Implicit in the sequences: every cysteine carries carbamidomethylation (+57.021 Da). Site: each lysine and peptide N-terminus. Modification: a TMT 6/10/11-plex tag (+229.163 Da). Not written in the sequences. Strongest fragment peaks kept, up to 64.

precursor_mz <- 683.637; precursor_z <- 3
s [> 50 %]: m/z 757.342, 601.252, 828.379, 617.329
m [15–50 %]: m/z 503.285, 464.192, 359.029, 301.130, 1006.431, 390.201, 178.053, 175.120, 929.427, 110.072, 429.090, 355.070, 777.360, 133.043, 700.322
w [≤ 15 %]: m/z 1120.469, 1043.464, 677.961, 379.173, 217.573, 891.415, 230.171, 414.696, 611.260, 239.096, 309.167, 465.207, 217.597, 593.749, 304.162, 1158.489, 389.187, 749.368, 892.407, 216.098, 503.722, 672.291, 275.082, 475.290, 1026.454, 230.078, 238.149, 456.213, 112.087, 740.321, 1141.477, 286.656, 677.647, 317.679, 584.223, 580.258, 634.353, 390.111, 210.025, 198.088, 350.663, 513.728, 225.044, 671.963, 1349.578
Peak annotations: 175.120 = y1 | 304.162 = y2 | 464.192 = y3 | 601.252 = y4 | 301.130 = y4^2+ | 700.322 = y5 | 350.663 = y5^2+ | 757.342 = y6 | 379.173 = y6^2+ | 828.379 = y7 | 414.696 = y7^2+ | 929.427 = y8 | 1043.464 = y9 | 1158.489 = y10 | 390.201 = b1 | 503.285 = b2 | 617.329 = b3 | 777.360 = b4 | 1006.431 = b6 | 1120.469 = b7 | 1349.578 = b10 | 584.223 = y4-17 | 740.321 = y6-17 | 456.213 = y8-18^2+ | 513.728 = y9-17^2+ | 1141.477 = y10-17 | 475.290 = a2 | 749.368 = a4 | 677.961 = prec-17^3+ | 198.088 = internal-NT-18 | 216.098 = internal-NT | 230.078 = internal-ND | 275.082 = internal-NC | 390.111 = internal-CND | 110.072 = imm(H) | 112.087 = imm(R-17) | 133.043 = imm(C(cam)) | 230.171 = whole tag
Top candidate: CLNCNDNTAGVHCER - firm
PTMs: only the fixed ones
Molecular formula: C76[13C]4H130N27[15N]O29S3
Intensity explained: 74%
Protein match: Laminin subunit gamma 2 (Lamc2, F1LRH4)
Protein's organism: Rattus norvegicus
Observed mass: 2047.889 Da

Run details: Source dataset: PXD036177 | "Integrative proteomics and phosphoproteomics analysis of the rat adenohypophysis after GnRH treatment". Sample species: Rattus norvegicus. Sample conditions: material: adenohypophysis; multiplexed conditions: negative control and GnRH (gonadorelin) treated. Peptides were produced with trypsin as the protease. MS instrument: Q Exactive HF | fragmentation: HCD.